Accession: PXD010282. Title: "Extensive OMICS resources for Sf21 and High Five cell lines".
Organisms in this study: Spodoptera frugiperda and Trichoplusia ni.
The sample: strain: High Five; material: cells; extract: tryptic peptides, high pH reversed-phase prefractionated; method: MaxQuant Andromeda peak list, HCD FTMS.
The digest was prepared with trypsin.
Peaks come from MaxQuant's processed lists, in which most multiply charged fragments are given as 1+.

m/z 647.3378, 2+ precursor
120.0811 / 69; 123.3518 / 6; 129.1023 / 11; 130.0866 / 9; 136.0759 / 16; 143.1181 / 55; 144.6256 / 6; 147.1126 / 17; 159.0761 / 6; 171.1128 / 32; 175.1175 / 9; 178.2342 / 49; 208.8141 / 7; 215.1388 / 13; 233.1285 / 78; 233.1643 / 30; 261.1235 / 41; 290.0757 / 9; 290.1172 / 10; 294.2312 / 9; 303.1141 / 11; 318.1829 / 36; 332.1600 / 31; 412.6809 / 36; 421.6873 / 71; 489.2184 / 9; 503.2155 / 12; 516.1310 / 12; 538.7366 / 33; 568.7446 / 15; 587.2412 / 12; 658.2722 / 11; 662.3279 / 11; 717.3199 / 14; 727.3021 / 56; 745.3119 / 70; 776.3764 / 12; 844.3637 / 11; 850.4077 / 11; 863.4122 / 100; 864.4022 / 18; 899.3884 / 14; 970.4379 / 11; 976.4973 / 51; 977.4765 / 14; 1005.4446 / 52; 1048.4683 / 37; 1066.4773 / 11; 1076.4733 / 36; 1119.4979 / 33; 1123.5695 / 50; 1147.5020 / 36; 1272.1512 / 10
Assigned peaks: 147.11 (y1 +K), 662.33 (y6), 776.38 (y7 +N), 863.41 (y8 +S), 976.50 (y9 +L), 1123.57 (y10 +F), 171.11 (b2 +AV), 318.18 (b3 +F), 129.10 (y1-H2O), 130.09 (y1-NH3), 143.12 (a2), 120.08 (immonium F)
Best candidate: AVFLSNSADIEK
Match confidence: secure
Formula: C57H92N14O20 | Matched intensity: 32% | Cleavages seen: 6 of 11 | Protein match: Gamma-tubulin complex component (LOC113504168, A0A7E5WPR2) | Location: 401-412 | Taxon: Trichoplusia ni | Observed mass: 1292.661 Da | Order not fixed by the main ion series: A1-V2, S7-E11